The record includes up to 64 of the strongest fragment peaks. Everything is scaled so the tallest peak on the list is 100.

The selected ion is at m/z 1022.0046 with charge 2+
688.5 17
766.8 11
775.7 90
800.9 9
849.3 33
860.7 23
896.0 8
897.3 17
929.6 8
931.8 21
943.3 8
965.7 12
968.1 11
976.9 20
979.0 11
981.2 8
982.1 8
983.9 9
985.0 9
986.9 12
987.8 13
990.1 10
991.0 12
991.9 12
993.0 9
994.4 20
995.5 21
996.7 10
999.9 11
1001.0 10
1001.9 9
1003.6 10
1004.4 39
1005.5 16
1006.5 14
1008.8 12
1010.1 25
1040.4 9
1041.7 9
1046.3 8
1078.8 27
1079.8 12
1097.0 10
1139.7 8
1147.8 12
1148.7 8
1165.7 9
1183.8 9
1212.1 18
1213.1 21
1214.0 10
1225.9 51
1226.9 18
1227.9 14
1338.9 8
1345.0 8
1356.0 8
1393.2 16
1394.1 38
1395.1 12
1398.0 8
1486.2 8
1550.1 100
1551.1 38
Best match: GTTSFPNLFM(ox)AGDWIITR - almost certain
Molecular formula: C93H139N23O27S; Mass error: +0.7 ppm; Explained intensity: 44%; Bonds covered: 9 of 17; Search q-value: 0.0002
Peak identities:
* 688.5 = b7-NH3
* 775.7 = y13++
* 849.3 = y14++
* 860.7 = y7
* 931.8 = y8
* 943.3 = y16++
* 965.7 = b9
* 1078.8 = y9
* 1079.8 = y9 M+1
* 1165.7 = b11-H2O
* 1183.8 = b11
* 1225.9 = y10
* 1226.9 = y10 M+1
* 1338.9 = y11
* 1356.0 = b13
* 1550.1 = y13
* 1551.1 = y13 M+1

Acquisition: The biological source of the sample is Selaginella moellendorffii. Recorded for this sample: run type: fraction series; material: green tissue; extract: native protein extract, size exclusion chromatography; fraction: SEC fraction 23. Digestion of the proteins employed trypsin. Data acquired on Orbitrap Fusion Lumos. The fragment scans are low resolution (about ±0.5 m/z).